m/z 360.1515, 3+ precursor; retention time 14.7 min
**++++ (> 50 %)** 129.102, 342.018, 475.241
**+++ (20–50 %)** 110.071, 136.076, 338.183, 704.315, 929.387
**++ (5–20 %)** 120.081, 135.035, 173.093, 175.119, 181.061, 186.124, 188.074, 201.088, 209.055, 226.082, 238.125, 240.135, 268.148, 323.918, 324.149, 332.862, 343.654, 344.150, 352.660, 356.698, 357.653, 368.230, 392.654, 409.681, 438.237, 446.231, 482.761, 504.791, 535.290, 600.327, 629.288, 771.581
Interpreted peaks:
475.241,y3
929.387,y8-H2O
110.071,imm H
704.315,y6
136.076,imm Y
338.183,y2
352.660,y6^2
238.125,y3^2
324.149,y5^2
344.150,y6-NH3^2
409.681,y7^2
343.654,y6-H2O^2
Putative peptide: MENGGDHRY - 99%
Formula: C43H63N15O16S; Theoretical neutral mass: 1077.4298 Da; Precursor error: +2.7 ppm; Backbone bonds with an ion: 5 of 8; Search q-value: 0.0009; Protein match: Tripartite motif-containing protein 29 (TRIM29, Q14134); Residues: 442-450; Protein's organism: Homo sapiens; Neutral mass: 1077.433 Da

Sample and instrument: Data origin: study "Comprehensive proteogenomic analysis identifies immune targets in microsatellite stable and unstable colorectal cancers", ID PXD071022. This sample is of Homo sapiens origin. Experimental condition: material: primary tumor tissue (colon); clinical group: colorectal adenocarcinoma; extract: HLA class I peptides (W6/32 immunoprecipitation). The workflow contained no protease digestion step. The mass spectrometer used for acquisition was Orbitrap Ascend.